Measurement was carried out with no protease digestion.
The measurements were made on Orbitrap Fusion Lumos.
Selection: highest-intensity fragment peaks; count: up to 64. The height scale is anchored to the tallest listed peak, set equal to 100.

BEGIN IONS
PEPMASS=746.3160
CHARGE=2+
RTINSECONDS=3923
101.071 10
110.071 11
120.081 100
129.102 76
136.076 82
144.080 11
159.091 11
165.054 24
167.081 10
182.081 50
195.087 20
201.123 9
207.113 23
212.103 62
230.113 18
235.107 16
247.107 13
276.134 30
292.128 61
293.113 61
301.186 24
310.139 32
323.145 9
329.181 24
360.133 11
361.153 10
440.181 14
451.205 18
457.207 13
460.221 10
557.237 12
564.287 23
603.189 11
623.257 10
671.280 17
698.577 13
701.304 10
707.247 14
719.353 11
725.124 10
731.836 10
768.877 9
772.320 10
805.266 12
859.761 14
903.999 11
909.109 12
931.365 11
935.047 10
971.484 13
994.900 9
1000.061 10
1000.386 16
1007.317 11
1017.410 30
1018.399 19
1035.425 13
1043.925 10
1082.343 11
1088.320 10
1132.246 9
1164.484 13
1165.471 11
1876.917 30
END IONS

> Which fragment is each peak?
y1	182.081
y2	310.139
y3	457.207
b3	230.113
b4	329.181
b5	460.221
b10	1035.425
y2-H2O	292.128
y2-NH3	293.113
y3-NH3	440.181
b3-H2O	212.103
b6-NH3	557.237
b7-NH3	671.280
b9-NH3	931.365
b10-H2O	1017.410
b10-NH3	1018.399
b11-H2O	1164.484
b11-NH3	1165.471
a4	301.186
SF-CO internal	207.113
SF internal	235.107
FQ internal	276.134
MNN internal	360.133
immonium Q	101.071
immonium F	120.081
immonium Y	136.076

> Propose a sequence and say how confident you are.
GTAVMNNMESFQY [99%]